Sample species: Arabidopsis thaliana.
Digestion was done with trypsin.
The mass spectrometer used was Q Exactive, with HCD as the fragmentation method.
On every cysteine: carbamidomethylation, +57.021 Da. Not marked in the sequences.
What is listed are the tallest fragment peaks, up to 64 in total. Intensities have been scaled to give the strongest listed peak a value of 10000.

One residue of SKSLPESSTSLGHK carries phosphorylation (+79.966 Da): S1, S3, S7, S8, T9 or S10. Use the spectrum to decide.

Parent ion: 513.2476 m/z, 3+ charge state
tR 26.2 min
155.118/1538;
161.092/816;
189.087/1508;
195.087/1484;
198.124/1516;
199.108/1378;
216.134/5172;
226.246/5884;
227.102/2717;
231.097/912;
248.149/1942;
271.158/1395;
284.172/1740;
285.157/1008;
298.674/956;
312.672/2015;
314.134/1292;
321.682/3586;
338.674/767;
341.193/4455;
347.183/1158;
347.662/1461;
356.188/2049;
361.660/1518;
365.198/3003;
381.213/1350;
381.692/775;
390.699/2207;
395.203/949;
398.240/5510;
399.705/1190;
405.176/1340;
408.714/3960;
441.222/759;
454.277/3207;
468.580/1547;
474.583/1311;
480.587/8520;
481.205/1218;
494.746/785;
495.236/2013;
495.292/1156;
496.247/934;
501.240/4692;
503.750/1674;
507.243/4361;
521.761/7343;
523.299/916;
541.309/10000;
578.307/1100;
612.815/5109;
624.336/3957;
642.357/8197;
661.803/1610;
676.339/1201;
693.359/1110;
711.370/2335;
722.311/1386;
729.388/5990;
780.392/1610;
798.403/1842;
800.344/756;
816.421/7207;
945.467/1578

It sits on S3: SKS[Phospho]LPESSTSLGHK. b(2) at 216.134 and y(12)^2 at 661.803 can be matched with the modification on S3, but not with it on S1. Checked against y(8)^2 at 408.714, y(10)^2 at 521.761 and y(8) at 816.421: S3 fits, no fit for S7. When tested against y(8)^2 at 408.714, y(10)^2 at 521.761 and y(8) at 816.421, the placement at S3 holds and the placement at S8 does not.

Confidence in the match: 99%
Peaks accounted for: internal ST-CO 161.092; internal ST 189.087; internal GH 195.087; b(2)-H2O 198.124; b(2)-NH3 199.108; b(2) 216.134; internal PE 227.102; b(5)-H3PO4^2 248.149; y(5)^2 271.158; y(2) 284.172; b(3)-H3PO4 285.157; b(6)-H3PO4^2 312.672; internal PES 314.134; y(6)^2 321.682; y(3) 341.193; b(7)-H3PO4^2 356.188; b(6)^2 361.660; y(7)^2 365.198; internal SLGH 395.203; b(4)-H3PO4 398.240; b(8)-H3PO4^2 399.705; b(7)^2 405.176; y(8)^2 408.714; y(4) 454.277; precursor-H3PO4^3 480.587; b(5)-H3PO4 495.292; precursor-H2O^3 507.243; y(10)^2 521.761; y(5)-H2O 523.299; y(5) 541.309; y(11)^2 578.307; y(12)-H3PO4^2 612.815; b(6)-H3PO4 624.336; y(6) 642.357; y(12)^2 661.803; b(7)-H3PO4 711.370; b(6) 722.311; y(7) 729.388; b(8)-H3PO4 798.403; y(8) 816.421; y(9) 945.467